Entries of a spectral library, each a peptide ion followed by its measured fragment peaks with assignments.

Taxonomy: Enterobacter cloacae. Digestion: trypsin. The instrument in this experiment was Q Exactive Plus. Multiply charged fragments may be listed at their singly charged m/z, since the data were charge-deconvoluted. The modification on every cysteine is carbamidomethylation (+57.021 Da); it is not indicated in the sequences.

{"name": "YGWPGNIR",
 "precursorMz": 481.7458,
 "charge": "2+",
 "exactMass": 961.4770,
 "ions": {"70.066": [13, "immonium P"],"70.541": 2,"72.082": 7,"74.061": 3,"75.056": 5,"84.045": 3,"84.082": 5,"86.097": [35, "immonium L/I"],"87.056": [1, "immonium N"],"101.072": 2,"102.056": 2,"110.072": 7,"120.081": 7,"127.087": 3,"129.066": 1,"129.103": 5,"130.066": 3,"130.086": 2,"132.081": 2,"136.076": [28, "immonium Y"],"144.081": 1,"147.113": 2,"156.077": 1,"158.093": [2, "y1-NH3"],"159.092": [76, "immonium W"],"169.061": 3,"169.135": 1,"170.061": 4,"175.120": [10, "y1"],"183.113": 2,"185.165": 2,"186.088": 6,"187.087": 6,"193.098": [2, "a2"],"197.130": 1,"201.124": 2,"213.160": 1,"216.114": [1, "int GW-CO"],"221.093": [5, "b2"],"229.118": 2,"235.120": 2,"244.109": [5, "int GW"],"251.151": 1,"253.131": 2,"269.125": [3, "int PGN"],"288.203": [2, "y2"],"354.214": 1,"359.205": 1,"371.705": [1, "y6^2"],"382.209": [1, "int PGNI"],"402.248": [1, "y3"],"407.174": [3, "b3"],"459.270": [9, "y4"],"472.290": 2,"522.268": 1,"539.296": [5, "y5-NH3"],"556.321": [100, "y5"],"587.332": 1,"600.339": 1,"725.375": [4, "y6-NH3"],"734.410": 2,"742.399": [3, "y6"],"799.423": [12, "y7"],"849.450": 1}}
Confidence: 0.99

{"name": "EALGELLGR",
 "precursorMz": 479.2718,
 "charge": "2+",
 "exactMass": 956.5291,
 "ions": {"70.066": 5,"72.081": 7,"74.061": 6,"84.045": [5, "immonium E-H2O"],"84.081": 3,"86.097": [100, "immonium L/I"],"101.072": 2,"102.055": [8, "a1"],"110.072": 3,"112.087": [1, "immonium R-NH3"],"120.081": 5,"129.102": 3,"130.087": 1,"136.076": 4,"143.118": [2, "int LG-CO"],"147.113": 2,"155.082": 9,"157.097": 3,"157.134": [5, "int AL-CO"],"158.092": [2, "y1-NH3"],"159.077": [2, "int GE-CO"],"166.086": 2,"170.045": 1,"171.113": [6, "int LG"],"173.092": [22, "a2"],"175.119": [10, "y1"],"183.076": [12, "b2-H2O"],"185.128": [2, "int AL"],"185.165": 4,"187.071": [13, "int GE"],"197.129": 2,"199.181": 1,"201.087": [24, "b2"],"205.101": 2,"213.160": 3,"215.115": [3, "y2-NH3"],"215.139": [6, "int EL-CO"],"232.141": [19, "y2"],"233.096": 1,"243.134": [3, "int EL"],"249.124": 1,"249.160": 1,"258.144": 2,"267.134": 8,"268.165": 5,"296.161": [13, "b3-H2O"],"300.155": [15, "int LGE"],"308.160": 1,"314.208": 1,"328.199": [2, "y3-NH3"],"345.225": [23, "y3"],"353.182": [6, "b4-H2O"],"362.208": 2,"393.250": 2,"411.260": 1,"413.240": [3, "int LGEL"],"458.308": [38, "y4"],"461.272": 1,"482.224": [4, "b5-H2O"],"518.310": 5,"569.340": [2, "y5-H2O"],"587.352": [19, "y5"],"626.359": [5, "y6-H2O"],"631.394": 1,"641.378": 6,"644.373": [95, "y6"],"714.428": 2,"742.423": 1,"757.457": [34, "y7"],"828.494": [3, "y8"],"938.549": 5,"956.559": 9}}
Confidence: 0.99